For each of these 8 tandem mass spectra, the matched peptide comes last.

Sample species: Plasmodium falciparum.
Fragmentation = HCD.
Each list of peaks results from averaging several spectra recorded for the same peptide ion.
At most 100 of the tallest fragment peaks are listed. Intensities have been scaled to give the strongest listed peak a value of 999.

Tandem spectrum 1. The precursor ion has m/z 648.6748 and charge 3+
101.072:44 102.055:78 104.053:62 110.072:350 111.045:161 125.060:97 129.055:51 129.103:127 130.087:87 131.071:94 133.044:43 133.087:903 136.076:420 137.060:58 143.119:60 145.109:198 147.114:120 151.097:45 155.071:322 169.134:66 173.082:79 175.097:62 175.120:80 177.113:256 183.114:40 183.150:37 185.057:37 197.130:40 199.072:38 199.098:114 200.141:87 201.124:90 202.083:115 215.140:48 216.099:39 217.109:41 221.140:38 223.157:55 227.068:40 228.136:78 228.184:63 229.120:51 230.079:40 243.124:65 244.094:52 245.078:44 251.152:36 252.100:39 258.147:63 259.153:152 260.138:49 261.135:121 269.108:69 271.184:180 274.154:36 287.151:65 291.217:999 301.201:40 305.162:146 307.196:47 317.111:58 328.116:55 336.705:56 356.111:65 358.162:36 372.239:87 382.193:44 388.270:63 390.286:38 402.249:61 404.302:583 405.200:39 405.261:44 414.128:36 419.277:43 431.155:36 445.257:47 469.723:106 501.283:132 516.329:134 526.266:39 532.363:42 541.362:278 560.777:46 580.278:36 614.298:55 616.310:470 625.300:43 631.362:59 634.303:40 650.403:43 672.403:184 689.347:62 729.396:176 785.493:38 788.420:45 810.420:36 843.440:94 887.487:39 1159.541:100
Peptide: (itraq4)-NIEDINSNDIMHIK(itraq4)
ID confidence: 99%
Chemical formula: C77[13C]6H138N22[15N]2O27S
Explained intensity: 40%
Assignments:
291.217  y1 +K(itraq4)
404.302  y2 +I
541.362  y3 +H
271.184  y3²⁺
672.403  y4 +M
336.705  y4²⁺
785.493  y5 +I
259.153  b1 +(itraq4)-N
372.239  b2 +I
501.283  b3 +E
616.310  b4 +D
729.396  b5 +I
843.440  b6 +N
1159.541  b9 +SND
317.111  SND internal
358.162  IED internal
382.193  IMH internal
431.155  NSND internal
102.055  Imm-E
104.053  Imm-M
110.072  Imm-H
145.109  intact tag

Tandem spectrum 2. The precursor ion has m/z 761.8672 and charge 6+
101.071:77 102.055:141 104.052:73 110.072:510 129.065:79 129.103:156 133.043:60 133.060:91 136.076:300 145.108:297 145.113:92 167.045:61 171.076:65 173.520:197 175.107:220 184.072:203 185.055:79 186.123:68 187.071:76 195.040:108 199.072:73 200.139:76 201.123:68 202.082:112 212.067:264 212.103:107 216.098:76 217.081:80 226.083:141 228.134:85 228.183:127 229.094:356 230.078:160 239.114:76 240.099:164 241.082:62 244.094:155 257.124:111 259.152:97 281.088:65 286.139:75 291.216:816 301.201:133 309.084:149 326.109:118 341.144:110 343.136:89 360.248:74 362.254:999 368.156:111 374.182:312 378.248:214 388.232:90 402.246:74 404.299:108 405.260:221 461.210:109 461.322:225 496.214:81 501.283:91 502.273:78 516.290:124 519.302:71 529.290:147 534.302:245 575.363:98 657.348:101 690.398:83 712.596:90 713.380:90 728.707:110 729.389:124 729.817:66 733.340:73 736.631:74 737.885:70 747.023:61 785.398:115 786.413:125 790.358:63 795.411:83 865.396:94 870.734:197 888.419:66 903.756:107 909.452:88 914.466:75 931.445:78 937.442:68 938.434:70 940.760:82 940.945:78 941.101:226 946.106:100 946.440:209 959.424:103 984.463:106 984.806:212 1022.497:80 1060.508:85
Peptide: (itraq4)-NDIENNDMC(cam)QSNNK(itraq4)K(itraq4)EENVEIINNNNNENNNVAK(itraq4)
ID confidence: 90%
Chemical formula: C172[13C]12H301N57[15N]4O70S2
Explained intensity: 31%
Assignments:
291.216  y1 +K(itraq4)
362.254  y2 +A
461.322  y3 +V
575.363  y4 +N
259.152  b1 +(itraq4)-N
374.182  b2 +D
959.424  b7
870.734  b18³⁺
903.756  b19³⁺ +V
984.463  b21³⁺ +EI
786.413  y6-NH3
914.466  y7-H2O
343.136  NNN internal
501.283  NNK(itraq4) internal
101.071  Imm-Q
102.055  Imm-E
104.052  Imm-M
133.043  Imm-C(cam)
145.108  intact tag
984.806  b21³⁺+i

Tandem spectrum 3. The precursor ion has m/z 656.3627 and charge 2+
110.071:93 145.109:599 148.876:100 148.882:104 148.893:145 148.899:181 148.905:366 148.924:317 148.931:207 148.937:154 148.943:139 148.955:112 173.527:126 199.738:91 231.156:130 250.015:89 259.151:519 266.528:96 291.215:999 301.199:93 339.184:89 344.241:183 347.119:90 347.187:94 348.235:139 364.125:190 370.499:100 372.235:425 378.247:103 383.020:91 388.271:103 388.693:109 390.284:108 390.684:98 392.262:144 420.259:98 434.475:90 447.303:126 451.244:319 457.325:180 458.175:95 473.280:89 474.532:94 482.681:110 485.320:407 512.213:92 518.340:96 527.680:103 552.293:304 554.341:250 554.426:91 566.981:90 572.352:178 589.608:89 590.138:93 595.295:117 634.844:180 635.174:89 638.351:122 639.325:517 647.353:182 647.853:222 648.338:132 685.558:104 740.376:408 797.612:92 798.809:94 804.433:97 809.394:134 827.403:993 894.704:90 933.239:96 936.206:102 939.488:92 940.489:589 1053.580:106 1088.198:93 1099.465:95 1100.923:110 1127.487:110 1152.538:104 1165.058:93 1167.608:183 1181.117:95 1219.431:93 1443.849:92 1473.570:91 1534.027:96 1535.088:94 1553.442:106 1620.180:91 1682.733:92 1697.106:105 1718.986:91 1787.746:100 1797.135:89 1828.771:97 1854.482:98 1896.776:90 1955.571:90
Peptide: (itraq4)-NILSTSTC(cam)K(itraq4)
ID confidence: 99%
Chemical formula: C49[13C]6H98N14[15N]2O18S
Explained intensity: 46%
Assignments:
291.215  y1 +K(itraq4)
451.244  y2 +C(cam)
552.293  y3 +T
639.325  y4 +S
740.376  y5 +T
827.403  y6 +S
940.489  y7 +L
1053.580  y8 +I
259.151  b1 +(itraq4)-N
372.235  b2 +I
485.320  b3 +L
572.352  b4 +S
809.394  y6-H2O
554.341  b4-H2O
231.156  a1
344.241  a2
457.325  a3
647.353  prec-H2O²⁺
647.853  prec-NH3²⁺
145.109  intact tag

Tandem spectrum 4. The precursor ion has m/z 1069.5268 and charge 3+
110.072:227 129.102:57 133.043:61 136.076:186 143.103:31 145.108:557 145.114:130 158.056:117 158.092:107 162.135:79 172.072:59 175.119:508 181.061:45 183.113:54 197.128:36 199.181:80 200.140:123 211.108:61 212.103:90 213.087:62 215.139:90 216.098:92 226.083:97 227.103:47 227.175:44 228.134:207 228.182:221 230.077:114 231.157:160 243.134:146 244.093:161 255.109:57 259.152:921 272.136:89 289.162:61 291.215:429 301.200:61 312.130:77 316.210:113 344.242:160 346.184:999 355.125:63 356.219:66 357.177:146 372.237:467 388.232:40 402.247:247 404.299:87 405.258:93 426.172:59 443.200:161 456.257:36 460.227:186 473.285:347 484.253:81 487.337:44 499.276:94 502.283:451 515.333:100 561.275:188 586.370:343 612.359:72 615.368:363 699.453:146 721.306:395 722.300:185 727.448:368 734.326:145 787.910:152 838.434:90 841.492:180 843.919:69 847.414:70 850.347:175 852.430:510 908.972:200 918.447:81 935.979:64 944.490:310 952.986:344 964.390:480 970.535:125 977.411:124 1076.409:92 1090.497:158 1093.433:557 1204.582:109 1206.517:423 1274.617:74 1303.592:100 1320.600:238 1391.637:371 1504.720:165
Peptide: (itraq4)-NLELLNEGC(cam)DK(itraq4)EIALIENEC(cam)TNGNR
ID confidence: 99%
Chemical formula: C126[13C]6H220N38[15N]2O48S2
Explained intensity: 69%
Assignments:
175.119  y1 +R
289.162  y2 +N
346.184  y3 +G
460.227  y4 +N
561.275  y5 +T
721.306  y6 +C(cam)
850.347  y7 +E
964.390  y8 +N
1093.433  y9 +E
1206.517  y10 +I
952.986  y15²⁺
259.152  b1 +(itraq4)-N
372.237  b2 +L
727.448  b5 +ELL
841.492  b6 +N
970.535  b7 +E
787.910  b11²⁺
852.430  b12²⁺ +E
908.972  b13²⁺ +I
944.490  b14²⁺ +A
158.092  y1-NH3
272.136  y2-NH3
443.200  y4-NH3
1076.409  y9-NH3
484.253  b3-NH3
843.919  b12-NH3²⁺
935.979  b14-NH3²⁺
231.157  a1
344.242  a2
473.285  a3
699.453  a5
172.072  NG internal
199.181  LL-CO internal
200.140  LN-CO internal
215.139  LE-CO internal
216.098  TN internal
226.083  NE-H2O internal
227.175  LL internal
228.134  LN internal
243.134  LE internal
244.093  NE internal
356.219  LEL internal
357.177  LNE internal
388.232  DK(itraq4) internal
402.247  K(itraq4)E internal
515.333  K(itraq4)EI internal
586.370  K(itraq4)EIA internal
133.043  Imm-C(cam)
145.108  intact tag
722.300  y6+i

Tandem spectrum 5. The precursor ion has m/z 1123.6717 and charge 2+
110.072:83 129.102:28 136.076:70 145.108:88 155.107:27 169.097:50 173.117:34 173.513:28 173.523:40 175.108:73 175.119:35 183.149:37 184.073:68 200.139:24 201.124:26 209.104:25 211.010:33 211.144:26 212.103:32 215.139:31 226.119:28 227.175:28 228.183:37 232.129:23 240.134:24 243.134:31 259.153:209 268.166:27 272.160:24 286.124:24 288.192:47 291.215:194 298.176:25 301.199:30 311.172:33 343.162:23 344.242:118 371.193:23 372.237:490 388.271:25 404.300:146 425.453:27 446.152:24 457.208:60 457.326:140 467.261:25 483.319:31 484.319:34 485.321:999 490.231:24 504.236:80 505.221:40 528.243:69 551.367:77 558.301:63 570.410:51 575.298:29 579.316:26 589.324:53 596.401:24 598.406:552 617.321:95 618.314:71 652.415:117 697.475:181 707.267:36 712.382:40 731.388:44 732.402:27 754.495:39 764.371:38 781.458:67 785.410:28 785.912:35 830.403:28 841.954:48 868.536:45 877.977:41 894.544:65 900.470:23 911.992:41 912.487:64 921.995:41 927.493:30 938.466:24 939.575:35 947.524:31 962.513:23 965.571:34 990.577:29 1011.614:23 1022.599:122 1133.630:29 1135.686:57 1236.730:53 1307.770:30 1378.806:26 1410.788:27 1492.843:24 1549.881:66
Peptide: (itraq4)-NILIVGGGAATLGALETFLK(itraq4)
ID confidence: 99%
Chemical formula: C98[13C]6H176N24[15N]2O28
Explained intensity: 61%
Assignments:
291.215  y1 +K(itraq4)
404.300  y2 +L
551.367  y3 +F
652.415  y4 +T
781.458  y5 +E
894.544  y6 +L
965.571  y7 +A
1022.599  y8 +G
1135.686  y9 +L
1236.730  y10 +T
1307.770  y11 +A
1378.806  y12 +A
1492.843  y14 +GG
1549.881  y15 +G
259.153  b1 +(itraq4)-N
372.237  b2 +I
485.321  b3 +L
598.406  b4 +I
697.475  b5 +V
754.495  b6 +G
868.536  b8 +GG
939.575  b9 +A
344.242  a2
457.326  a3
570.410  a4
215.139  TL internal
227.175  IL internal
243.134  LE internal
272.160  TLG internal
371.193  GALE internal
145.108  intact tag

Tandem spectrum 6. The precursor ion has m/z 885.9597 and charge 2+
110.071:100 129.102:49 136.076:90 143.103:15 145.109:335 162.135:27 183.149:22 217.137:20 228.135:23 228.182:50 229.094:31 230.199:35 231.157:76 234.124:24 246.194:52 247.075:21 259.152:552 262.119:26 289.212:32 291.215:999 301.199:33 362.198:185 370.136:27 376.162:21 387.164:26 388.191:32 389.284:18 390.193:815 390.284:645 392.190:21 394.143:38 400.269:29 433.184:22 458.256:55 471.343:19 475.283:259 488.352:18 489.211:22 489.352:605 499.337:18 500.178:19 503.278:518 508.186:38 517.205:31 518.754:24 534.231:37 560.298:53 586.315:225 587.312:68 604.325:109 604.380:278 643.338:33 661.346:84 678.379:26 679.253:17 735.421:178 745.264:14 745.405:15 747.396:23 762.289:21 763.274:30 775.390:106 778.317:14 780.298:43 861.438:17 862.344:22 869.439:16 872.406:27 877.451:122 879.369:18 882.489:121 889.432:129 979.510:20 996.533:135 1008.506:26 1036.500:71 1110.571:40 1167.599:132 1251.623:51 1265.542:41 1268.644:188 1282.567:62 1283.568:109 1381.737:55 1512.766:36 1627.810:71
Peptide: (itraq4)-NMITGNNFMDVVK(itraq4)
ID confidence: 99%
Chemical formula: C71[13C]6H127N19[15N]2O22S2
Explained intensity: 85%
Assignments:
291.215  y1 +K(itraq4)
390.284  y2 +V
489.352  y3 +V
604.380  y4 +D
735.421  y5 +M
882.489  y6 +F
996.533  y7 +N
1110.571  y8 +N
1167.599  y9 +G
1268.644  y10 +T
1381.737  y11 +I
1512.766  y12 +M
259.152  b1 +(itraq4)-N
390.193  b2 +M
503.278  b3 +I
604.325  b4 +T
661.346  b5 +G
775.390  b6 +N
889.432  b7 +N
1036.500  b8 +F
1282.567  b10 +MD
471.343  y3-H2O
979.510  y7-NH3
1251.623  y10-NH3
586.315  b4-H2O
643.338  b5-H2O
872.406  b7-NH3
1265.542  b10-NH3
231.157  a1
362.198  a2
475.283  a3
747.396  a6
861.438  a7
1008.506  a8
877.451  prec-NH3²⁺
229.094  NN internal
234.124  NF-CO internal
247.075  MD internal
262.119  NF internal
376.162  NNF internal
387.164  TGNN internal
394.143  FMD internal
433.184  GNNF internal
508.186  NFMD internal
145.109  intact tag
587.312  b4-H2O+i

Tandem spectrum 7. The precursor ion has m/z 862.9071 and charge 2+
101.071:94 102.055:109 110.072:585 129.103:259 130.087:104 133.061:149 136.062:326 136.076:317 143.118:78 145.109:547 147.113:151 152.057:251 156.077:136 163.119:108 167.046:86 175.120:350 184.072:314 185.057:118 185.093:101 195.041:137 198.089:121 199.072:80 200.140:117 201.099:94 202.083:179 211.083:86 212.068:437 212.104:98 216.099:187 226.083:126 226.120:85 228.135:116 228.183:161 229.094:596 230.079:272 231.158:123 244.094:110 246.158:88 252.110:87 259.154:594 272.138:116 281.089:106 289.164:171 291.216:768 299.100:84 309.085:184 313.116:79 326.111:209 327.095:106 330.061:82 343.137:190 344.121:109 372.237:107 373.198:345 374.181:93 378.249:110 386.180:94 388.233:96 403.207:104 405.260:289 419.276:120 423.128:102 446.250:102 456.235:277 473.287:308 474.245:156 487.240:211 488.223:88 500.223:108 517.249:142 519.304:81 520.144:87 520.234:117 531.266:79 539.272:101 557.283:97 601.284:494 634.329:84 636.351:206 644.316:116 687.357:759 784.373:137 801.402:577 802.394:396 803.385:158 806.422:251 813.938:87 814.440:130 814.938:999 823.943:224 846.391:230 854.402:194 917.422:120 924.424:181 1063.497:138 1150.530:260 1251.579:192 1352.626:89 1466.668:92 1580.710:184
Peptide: (itraq4)-NNTTSFDNGINNNR
ID confidence: 99%
Chemical formula: C66[13C]3H109N24[15N]O27
Explained intensity: 34%
Assignments:
175.120  y1 +R
289.164  y2 +N
403.207  y3 +N
517.249  y4 +N
687.357  y6 +GI
801.402  y7 +N
1063.497  y9 +FD
1150.530  y10 +S
1251.579  y11 +T
1352.626  y12 +T
1466.668  y13 +N
259.154  b1 +(itraq4)-N
373.198  b2 +N
474.245  b3 +T
924.424  b7
272.138  y2-NH3
386.180  y3-NH3
500.223  y4-NH3
784.373  y7-NH3
456.235  b3-H2O
557.283  b4-H2O
644.316  b5-H2O
231.158  a1
446.250  a3
854.402  prec-NH3²⁺
343.137  NNN internal
145.109  intact tag
802.394  y7+i
803.385  y7+2i

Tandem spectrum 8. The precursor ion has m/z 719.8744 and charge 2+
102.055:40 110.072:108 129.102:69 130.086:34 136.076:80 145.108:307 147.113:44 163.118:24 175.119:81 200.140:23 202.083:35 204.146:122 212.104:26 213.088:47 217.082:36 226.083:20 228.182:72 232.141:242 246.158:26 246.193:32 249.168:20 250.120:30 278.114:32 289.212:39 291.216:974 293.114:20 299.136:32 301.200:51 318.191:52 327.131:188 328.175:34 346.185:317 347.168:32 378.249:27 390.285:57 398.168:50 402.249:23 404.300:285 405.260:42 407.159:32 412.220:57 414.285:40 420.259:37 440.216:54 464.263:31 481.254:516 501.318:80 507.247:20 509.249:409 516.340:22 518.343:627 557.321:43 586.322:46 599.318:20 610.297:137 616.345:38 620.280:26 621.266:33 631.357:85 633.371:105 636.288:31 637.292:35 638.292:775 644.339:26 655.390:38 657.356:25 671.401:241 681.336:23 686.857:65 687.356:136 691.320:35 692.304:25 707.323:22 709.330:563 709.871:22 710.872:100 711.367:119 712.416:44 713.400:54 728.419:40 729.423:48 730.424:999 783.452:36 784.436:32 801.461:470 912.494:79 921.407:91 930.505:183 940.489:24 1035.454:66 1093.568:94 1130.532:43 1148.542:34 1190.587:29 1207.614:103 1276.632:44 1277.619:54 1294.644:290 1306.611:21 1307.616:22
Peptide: (itraq4)-SNYEAPDNIK(itraq4)
ID confidence: 99%
Chemical formula: C57[13C]6H99N15[15N]2O21
Explained intensity: 78%
Assignments:
291.216  y1 +K(itraq4)
404.300  y2 +I
518.343  y3 +N
633.371  y4 +D
730.424  y5 +P
801.461  y6 +A
930.505  y7 +E
1093.568  y8 +Y
1207.614  y9 +N
232.141  b1 +(itraq4)-S
346.185  b2 +N
509.249  b3 +Y
638.292  b4 +E
709.330  b5 +A
921.407  b7 +PD
1035.454  b8 +N
1148.542  b9 +I
501.318  y3-NH3
616.345  y4-NH3
712.416  y5-H2O
713.400  y5-NH3
783.452  y6-H2O
784.436  y6-NH3
912.494  y7-H2O
1190.587  y9-NH3
328.175  b2-H2O
620.280  b4-H2O
621.266  b4-NH3
691.320  b5-H2O
692.304  b5-NH3
1130.532  b9-H2O
204.146  a1
318.191  a2
481.254  a3
610.297  a4
681.336  a5
710.872  prec-H2O²⁺
711.367  prec-NH3²⁺
213.088  PD internal
250.120  NY-CO internal
278.114  NY internal
293.114  YE internal
327.131  PDN internal
398.168  APDN internal
407.159  NYE internal
440.216  PDNI internal
102.055  Imm-E
136.076  Imm-Y
145.108  intact tag